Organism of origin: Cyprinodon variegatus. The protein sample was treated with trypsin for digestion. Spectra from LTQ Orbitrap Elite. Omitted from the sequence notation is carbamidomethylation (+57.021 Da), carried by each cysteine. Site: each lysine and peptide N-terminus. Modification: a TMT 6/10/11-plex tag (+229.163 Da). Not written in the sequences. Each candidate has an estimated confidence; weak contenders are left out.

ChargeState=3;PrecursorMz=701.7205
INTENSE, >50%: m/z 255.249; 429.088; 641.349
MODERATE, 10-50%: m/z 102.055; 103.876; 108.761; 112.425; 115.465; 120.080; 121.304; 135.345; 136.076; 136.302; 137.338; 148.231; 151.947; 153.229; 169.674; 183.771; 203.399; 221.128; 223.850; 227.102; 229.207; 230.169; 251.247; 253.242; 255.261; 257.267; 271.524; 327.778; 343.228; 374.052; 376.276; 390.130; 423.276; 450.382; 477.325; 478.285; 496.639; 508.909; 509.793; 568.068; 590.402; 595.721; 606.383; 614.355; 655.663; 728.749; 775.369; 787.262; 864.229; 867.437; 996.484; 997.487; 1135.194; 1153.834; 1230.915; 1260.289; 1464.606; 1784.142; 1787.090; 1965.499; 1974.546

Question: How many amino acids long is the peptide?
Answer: Peptide length = 14 residues.

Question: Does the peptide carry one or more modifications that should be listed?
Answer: No modifications to list.

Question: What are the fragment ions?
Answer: 376.276 is y1 +K, 477.325 is y2 +T, 590.402 is y3 +L, 478.285 is b2 +TF, 641.349 is b3 +Y, 867.437 is b5 +PE, 996.484 is b6 +E, 102.055 is Imm-E, 120.080 is Imm-F, 136.076 is Imm-Y, 230.169 is whole tag, 997.487 is b6 13C

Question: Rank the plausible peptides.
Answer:
#1 TFYPEEISSMVLTK [99%]

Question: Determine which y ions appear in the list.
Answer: y1, y2 and y3.